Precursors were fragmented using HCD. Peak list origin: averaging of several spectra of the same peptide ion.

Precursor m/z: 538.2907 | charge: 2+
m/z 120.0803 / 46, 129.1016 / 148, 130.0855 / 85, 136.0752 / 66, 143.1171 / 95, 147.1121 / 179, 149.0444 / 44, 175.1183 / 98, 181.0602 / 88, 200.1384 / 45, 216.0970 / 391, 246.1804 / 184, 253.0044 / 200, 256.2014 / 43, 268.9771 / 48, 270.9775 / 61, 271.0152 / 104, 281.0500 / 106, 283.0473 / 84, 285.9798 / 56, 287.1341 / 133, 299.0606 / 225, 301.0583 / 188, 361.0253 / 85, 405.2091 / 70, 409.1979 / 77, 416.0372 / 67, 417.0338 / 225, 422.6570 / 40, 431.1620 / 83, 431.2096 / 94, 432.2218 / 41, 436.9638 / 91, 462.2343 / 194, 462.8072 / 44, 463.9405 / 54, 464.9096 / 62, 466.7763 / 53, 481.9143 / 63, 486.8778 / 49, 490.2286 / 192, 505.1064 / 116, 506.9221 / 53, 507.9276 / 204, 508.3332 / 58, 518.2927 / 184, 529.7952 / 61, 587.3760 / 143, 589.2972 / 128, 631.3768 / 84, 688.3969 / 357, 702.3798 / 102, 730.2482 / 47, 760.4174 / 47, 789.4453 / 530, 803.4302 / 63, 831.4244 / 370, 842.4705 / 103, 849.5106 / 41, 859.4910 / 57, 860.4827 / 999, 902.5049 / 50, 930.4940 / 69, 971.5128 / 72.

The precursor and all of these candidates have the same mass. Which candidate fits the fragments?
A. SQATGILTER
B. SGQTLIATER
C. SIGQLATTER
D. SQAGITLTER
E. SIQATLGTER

The answer is SQATGILTER, option A. Tally of matched b and y ions: 9 for A, 3 for B, 2 for C, 7 for D and 3 for E.

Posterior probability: 99%
Identified fragments: 175.1183 y1, 216.0970 b2, 287.1341 b3, 405.2091 y3, 518.2927 y4, 631.3768 y5, 688.3969 y6, 789.4453 y7, 842.4705 y8-H2O, 860.4827 y8, 971.5128 y9-NH3